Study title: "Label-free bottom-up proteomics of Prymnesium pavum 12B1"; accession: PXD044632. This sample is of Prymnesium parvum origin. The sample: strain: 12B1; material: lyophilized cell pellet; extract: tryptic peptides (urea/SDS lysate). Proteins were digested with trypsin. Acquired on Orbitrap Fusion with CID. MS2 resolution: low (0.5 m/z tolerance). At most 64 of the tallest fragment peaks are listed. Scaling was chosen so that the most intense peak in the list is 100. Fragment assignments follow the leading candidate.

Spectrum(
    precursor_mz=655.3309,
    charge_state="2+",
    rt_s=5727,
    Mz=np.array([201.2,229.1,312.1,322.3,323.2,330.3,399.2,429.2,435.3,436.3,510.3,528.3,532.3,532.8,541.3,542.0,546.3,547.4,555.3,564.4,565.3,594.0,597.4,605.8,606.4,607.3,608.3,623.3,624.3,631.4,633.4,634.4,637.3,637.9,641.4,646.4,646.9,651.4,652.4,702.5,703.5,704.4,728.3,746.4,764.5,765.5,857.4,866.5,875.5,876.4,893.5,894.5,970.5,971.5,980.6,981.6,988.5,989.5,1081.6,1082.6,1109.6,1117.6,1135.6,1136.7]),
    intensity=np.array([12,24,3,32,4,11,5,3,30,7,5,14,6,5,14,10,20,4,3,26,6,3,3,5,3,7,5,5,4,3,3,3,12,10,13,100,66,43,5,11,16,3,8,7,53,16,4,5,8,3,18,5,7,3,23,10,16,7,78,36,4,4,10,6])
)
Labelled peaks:
parent-H2O²⁺ 646.4
y9 1081.6
y6 764.5
y5 651.4
y9 M+1 1082.6
y2 322.3
y3 435.3
y4 564.4
b2 229.1
y8 980.6
b5 546.3
y7 893.5
y6 M+1 765.5
b9 988.5
y9²⁺ 541.3
b5-H2O 528.3
b6-H2O 641.4
a2 201.2
b3 330.3
b10 1135.6
y8 M+1 981.6
b8 875.5
b7-H2O 728.3
b7 746.4
b9 M+1 989.5
y3 M+1 436.3
b9-H2O 970.5
y4 M+1 565.3
b10 M+1 1136.7
b4-H2O 399.2
y5 M+1 652.4
y7 M+1 894.5
b8-H2O 857.4
b10-H2O 1117.6
a6 631.4
b9-H2O M+1 971.5
y5-NH3 634.4
y5-H2O 633.4
b3-H2O 312.1
Best match: VETSELSELFR
Estimated probability: 0.99
Formula: C57H92N14O21 | Calculated monoisotopic mass: 1308.6561 Da | Mass error: -6.8 ppm | Protein: Uncharacterized protein (AB1Y20_003908, A0AB34J558) | Residues: 185-195 | Residues the ladder does not order: V1-E2